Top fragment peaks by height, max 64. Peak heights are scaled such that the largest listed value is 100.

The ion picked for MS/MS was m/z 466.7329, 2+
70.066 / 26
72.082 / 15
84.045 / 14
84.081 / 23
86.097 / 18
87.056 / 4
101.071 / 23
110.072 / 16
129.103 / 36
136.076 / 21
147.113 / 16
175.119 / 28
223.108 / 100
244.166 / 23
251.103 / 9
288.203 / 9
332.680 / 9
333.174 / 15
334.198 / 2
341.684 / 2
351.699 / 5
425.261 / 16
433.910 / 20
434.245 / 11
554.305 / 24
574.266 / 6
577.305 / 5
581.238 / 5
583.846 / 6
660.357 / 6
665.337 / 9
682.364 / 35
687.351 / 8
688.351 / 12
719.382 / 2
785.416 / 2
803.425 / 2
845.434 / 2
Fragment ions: E-H2O immonium at 84.05; L/I immonium at 86.10; Q immonium at 101.07; H immonium at 110.07; Y immonium at 136.08; y1 at 175.12; a2 at 223.11; b2 at 251.10; y2 at 288.20; y5-H2O(2+) at 332.68; y5-NH3(2+) at 333.17; y5(2+) at 341.68; y3 at 425.26; y4 at 554.31; y5-NH3 at 665.34; y5 at 682.36; y6 at 845.43
Suggested sequence: SYQEHIR (prob. 0.99)
Theoretical neutral mass: 931.4512 Da | Error: +0.1 ppm | Intensity explained: 60% | Neutral mass: 931.451 Da | Order not fixed by the main ion series: none

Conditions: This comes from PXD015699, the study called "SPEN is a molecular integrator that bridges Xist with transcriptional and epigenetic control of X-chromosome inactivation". Species of origin: Mus musculus. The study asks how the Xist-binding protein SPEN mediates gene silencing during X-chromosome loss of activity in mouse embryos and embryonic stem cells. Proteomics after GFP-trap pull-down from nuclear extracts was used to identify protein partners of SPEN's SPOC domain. Sample details: material: nuclear extract; extract: GFP-trap immunoprecipitate. Proteins were digested with trypsin. Setup: Q Exactive HF-X, HCD.